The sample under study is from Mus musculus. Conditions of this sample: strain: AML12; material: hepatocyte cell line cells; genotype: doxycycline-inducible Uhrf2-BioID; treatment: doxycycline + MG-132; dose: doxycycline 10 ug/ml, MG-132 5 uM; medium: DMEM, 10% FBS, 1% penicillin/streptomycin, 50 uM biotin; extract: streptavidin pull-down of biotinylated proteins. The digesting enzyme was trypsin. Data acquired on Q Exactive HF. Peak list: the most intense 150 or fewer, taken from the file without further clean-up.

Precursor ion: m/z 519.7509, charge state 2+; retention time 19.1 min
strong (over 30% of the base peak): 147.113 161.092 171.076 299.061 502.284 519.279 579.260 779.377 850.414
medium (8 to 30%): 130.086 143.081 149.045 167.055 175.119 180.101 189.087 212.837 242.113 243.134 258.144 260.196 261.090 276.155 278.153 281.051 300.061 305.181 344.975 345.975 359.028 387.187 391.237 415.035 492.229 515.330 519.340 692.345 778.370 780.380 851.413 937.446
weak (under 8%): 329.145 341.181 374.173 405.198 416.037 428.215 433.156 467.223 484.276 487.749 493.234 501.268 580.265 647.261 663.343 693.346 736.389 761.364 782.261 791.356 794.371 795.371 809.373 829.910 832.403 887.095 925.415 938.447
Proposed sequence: TSASLSSEEK (confidence 0.99)
Modifications: none
Formula: C41H71N11O20
Mass error: -0.4 ppm
Matched intensity: 43%
Bonds covered: 9 of 9
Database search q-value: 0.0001
Protein match: Histone-lysine N-methyltransferase NSD2 (Nsd2, Q8BVE8)
Taxon: Mus musculus
Neutral mass: 1037.487 Da
Peak annotations: 147.113 = y_1, 276.155 = y_2, 405.198 = y_3, 492.229 = y_4, 579.260 = y_5, 692.345 = y_6, 779.377 = y_7, 850.414 = y_8, 937.446 = y_9, 189.087 = b_2, 130.086 = y_1-NH3, 258.144 = y_2-H2O, 387.187 = y_3-H2O, 761.364 = y_7-H2O, 832.403 = y_8-H2O, 171.076 = b_2-H2O, 242.113 = b_3-H2O, 329.145 = b_4-H2O, 161.092 = a_2, 433.156 = int SSEE, 493.234 = y_4 M+1, 580.265 = y_5 M+1, 693.346 = y_6 M+1, 780.380 = y_7 M+1, 851.413 = y_8 M+1, 938.447 = y_9 M+1